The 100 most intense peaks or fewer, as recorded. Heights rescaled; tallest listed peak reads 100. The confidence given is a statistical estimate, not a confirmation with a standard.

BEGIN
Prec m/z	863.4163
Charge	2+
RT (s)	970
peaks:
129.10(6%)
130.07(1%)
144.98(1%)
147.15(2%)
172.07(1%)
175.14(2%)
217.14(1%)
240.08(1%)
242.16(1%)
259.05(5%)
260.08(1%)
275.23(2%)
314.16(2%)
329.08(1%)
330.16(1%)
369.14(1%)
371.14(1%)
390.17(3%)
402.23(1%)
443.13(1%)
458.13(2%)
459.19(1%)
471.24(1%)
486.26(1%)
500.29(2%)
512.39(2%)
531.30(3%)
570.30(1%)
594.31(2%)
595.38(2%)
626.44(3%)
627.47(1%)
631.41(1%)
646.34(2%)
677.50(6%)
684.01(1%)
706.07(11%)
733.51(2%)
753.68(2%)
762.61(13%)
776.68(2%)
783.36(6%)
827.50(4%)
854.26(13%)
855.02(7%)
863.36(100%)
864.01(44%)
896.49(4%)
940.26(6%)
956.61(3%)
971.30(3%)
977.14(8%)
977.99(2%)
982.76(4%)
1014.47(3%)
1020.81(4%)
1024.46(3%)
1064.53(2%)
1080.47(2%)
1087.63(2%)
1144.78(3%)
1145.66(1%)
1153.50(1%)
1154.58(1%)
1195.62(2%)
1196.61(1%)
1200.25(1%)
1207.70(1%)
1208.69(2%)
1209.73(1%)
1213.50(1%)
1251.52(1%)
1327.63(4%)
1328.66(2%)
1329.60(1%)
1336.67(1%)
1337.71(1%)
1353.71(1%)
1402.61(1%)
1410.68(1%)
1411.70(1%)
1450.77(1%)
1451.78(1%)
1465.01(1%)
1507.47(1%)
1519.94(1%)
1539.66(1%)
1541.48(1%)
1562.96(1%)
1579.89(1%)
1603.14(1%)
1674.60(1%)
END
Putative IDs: {"SDLGPCEKIHDENLR": "99%"}
Modified residues: none
Formula: C71H116N22O26S
Calculated monoisotopic mass: 1724.8152 Da
Intensity explained: 21%
Bonds covered: 10 of 14
Species: Mus musculus
Residues whose order the peaks leave open: S1-D2, P5-C6, N13-R15
Peaks accounted for:
mz,ion
402.23,y3
531.30,y4
646.34,y5
677.50,y11(2+)
706.07,y12(2+)
762.61,y13(2+)
783.36,y6
854.26,p-H2O(2+)
896.49,y7
1024.46,y8
1080.47,b10
1153.50,y9
1154.58,y9 M+1
1195.62,b11
1196.61,b11 M+1
1336.67,y11-NH3
1353.71,y11

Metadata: Sample from Mus musculus. The sample: strain: TX1072 female embryonic stem cell line or derived clone; material: embryonic stem cell nuclear extract; extract: anti-FLAG immunoprecipitation, on-bead digest. The protein sample was treated with trypsin for digestion. The fragmentation method was HCD, and the measurements were made on Orbitrap Fusion. Low-resolution MS/MS; allow 0.5 m/z on fragment masses.